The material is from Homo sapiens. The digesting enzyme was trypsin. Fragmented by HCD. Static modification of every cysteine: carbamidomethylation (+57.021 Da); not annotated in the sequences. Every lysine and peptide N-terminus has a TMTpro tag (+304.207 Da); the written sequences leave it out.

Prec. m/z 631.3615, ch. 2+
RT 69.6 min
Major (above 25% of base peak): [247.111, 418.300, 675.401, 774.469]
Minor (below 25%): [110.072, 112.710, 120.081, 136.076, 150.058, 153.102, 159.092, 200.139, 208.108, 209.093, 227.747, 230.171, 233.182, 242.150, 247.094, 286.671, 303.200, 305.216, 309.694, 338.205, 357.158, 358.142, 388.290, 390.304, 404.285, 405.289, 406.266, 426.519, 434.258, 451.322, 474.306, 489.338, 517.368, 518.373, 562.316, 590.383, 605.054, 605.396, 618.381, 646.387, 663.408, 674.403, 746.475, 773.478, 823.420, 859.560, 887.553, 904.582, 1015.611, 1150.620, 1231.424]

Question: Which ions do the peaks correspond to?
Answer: 150.058 [y1], 247.111 [y2], 418.300 [b1], 489.338 [b2], 618.381 [b3], 675.401 [b4], 774.469 [b5], 887.553 [b6], 1015.611 [b7], 357.158 [y3-H2O], 358.142 [y3-NH3], 390.304 [a1], 590.383 [a3], 746.475 [a5], 859.560 [a6], 242.150 [internal LQ], 305.216 [tag ion]

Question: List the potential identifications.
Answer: IAEGVLQPM (confidence 0.99)

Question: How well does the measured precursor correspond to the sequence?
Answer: The calculated value is m/z 631.3609, and the resulting error is +0.9 ppm.

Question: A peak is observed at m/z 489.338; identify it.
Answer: m/z 489.338 = b2; the first 2 residues (IA), charge 1+.